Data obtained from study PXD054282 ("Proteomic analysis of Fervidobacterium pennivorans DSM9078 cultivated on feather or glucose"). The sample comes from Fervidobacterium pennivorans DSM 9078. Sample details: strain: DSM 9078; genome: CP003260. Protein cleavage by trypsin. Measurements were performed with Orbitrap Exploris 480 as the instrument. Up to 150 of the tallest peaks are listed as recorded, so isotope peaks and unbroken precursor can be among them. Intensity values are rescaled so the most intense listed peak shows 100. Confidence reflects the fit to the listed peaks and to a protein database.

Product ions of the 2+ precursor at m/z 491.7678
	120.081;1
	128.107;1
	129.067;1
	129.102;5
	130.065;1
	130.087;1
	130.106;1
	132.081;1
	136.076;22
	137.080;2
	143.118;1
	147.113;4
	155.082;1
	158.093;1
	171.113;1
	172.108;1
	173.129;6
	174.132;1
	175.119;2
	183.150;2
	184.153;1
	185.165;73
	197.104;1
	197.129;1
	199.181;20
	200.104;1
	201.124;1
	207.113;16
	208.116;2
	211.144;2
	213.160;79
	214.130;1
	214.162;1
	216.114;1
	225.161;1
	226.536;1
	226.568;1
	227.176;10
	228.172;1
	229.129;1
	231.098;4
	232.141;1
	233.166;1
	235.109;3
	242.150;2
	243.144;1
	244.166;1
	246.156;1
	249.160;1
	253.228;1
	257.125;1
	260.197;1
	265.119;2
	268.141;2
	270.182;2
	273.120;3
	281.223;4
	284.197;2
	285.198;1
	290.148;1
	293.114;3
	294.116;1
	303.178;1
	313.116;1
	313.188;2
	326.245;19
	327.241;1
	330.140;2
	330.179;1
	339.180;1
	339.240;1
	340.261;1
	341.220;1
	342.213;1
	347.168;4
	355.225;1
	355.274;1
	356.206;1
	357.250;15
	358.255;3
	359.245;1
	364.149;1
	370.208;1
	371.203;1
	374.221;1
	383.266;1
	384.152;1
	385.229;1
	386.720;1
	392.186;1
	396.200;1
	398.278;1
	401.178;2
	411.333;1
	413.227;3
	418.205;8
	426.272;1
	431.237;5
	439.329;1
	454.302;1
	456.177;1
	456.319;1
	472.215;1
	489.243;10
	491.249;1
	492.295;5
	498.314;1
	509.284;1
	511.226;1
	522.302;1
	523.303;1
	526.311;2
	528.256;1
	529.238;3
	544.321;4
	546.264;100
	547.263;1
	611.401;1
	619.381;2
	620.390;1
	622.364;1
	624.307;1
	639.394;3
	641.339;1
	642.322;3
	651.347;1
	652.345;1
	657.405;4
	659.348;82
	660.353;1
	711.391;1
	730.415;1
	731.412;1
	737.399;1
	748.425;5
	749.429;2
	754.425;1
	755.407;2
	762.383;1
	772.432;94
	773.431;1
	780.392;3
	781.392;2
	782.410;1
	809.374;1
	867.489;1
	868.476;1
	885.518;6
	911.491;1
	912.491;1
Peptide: AYEYVPLK - probable, 90%
Formula: C48H71N9O13 | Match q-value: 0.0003 | Protein match: Large ribosomal subunit protein uL5 (rplE, H9UD85) | Protein positions: 2-9 | Organism: Fervidobacterium pennivorans | Residues the ladder does not order: none
Interpreted peaks:
147.11  y(1)
260.20  y(2)
357.25  y(3)
456.32  y(4)
619.38  y(5)
748.43  y(6)
911.49  y(7)
235.11  b(2)
364.15  b(3)
129.10  y(1)-H2O
130.09  y(1)-NH3
339.24  y(3)-H2O
730.42  y(6)-H2O
207.11  a(2)
136.08  Imm-Y
130.11  y(1)-H2O 13C
137.08  Imm-Y 13C
208.12  a(2) 13C
358.26  y(3) 13C
620.39  y(5) 13C
731.41  y(6)-H2O 13C
749.43  y(6) 13C
912.49  y(7) 13C